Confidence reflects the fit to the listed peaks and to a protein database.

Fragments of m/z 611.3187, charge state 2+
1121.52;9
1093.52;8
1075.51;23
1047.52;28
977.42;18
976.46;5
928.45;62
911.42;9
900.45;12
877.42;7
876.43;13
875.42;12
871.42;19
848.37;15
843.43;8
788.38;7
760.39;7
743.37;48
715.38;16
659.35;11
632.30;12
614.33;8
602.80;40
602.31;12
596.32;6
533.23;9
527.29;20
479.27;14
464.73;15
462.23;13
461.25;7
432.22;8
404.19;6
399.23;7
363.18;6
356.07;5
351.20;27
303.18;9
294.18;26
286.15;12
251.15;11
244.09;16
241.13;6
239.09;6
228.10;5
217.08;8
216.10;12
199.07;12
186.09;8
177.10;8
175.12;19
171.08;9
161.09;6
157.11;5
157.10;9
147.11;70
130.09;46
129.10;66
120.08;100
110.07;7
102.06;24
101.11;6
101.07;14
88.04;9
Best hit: REIQSEQGFK
Confidence in the match: confident
PTMs: none
Molecular formula: C52H84N16O18
Monoisotopic mass: 1220.6149 Da
Explained intensity: 74%
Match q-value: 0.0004
Measured neutral mass: 1220.623 Da
Termini: one end was not made by the enzyme
Identified fragments: 101.07 is Q immonium, 101.11 is K immonium, 102.06 is E immonium, 120.08 is F immonium, 129.10 is y1-H2O, 130.09 is y1-NH3, 147.11 is y1, 186.09 is int. QG, 199.07 is int. SE-H2O, 216.10 is int. QS, 217.08 is int. SE, 286.15 is b2, 294.18 is y2, 351.20 is y3, 363.18 is b6-H2O++, 399.23 is b3, 461.25 is y4-H2O, 462.23 is y4-NH3, 464.73 is b8++, 479.27 is y4, 527.29 is b4, 596.32 is b5-H2O, 602.31 is precursor-H2O++, 602.80 is precursor-NH3++, 614.33 is b5, 715.38 is a6, 743.37 is b6, 843.43 is a7, 871.42 is b7, 900.45 is a8, 911.42 is b8-NH3, 928.45 is b8, 1047.52 is y9-H2O, 1075.51 is b9

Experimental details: Protease used: trypsin. Acquired with HCD fragmentation.